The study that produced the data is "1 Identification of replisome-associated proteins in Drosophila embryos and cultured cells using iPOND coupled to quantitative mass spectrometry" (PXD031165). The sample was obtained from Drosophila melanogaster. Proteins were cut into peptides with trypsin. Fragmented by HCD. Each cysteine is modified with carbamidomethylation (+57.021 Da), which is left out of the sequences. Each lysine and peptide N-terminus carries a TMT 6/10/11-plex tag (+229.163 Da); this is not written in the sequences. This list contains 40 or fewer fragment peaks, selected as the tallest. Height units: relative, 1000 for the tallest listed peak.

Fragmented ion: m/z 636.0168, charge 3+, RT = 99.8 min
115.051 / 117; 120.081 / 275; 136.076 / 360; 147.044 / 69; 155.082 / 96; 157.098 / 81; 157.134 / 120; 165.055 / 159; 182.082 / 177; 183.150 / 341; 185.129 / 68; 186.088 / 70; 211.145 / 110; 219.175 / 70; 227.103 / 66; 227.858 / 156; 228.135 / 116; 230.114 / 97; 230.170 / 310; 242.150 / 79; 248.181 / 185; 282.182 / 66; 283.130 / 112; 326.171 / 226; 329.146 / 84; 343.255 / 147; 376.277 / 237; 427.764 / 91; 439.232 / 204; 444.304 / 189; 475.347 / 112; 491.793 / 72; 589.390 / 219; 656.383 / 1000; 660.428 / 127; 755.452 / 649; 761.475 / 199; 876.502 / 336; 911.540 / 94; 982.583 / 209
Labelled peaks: Imm-Y (136.076), y1 (182.082), int(VGA) (228.135), whole tag (230.170), int(GAI) (242.150), y2 (283.130), int(QEA) (329.146), b1 (343.255), b2 (444.304), b4 (656.383), b5 (755.452), b7 (911.540), b8 (982.583)
First choice: ITPDVVGAIVQEATTY
Estimated confidence: 99%
PTMs: only the fixed ones; Elemental formula: C83[13C]4H141N18[15N]O28; Monoisotopic mass: 1905.0298 Da; Mass error: -0.6 ppm; Intensity explained: 47%; Bond coverage: 8 of 15; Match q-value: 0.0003; Protein: Leucine-rich PPR motif-containing protein, mitochondrial (bsf, Q9VJ86); Protein's organism: Drosophila melanogaster; Cleavage: one end was not made by the enzyme; Residues whose order the peaks leave open: P3-D4, V6-G7, I9-T14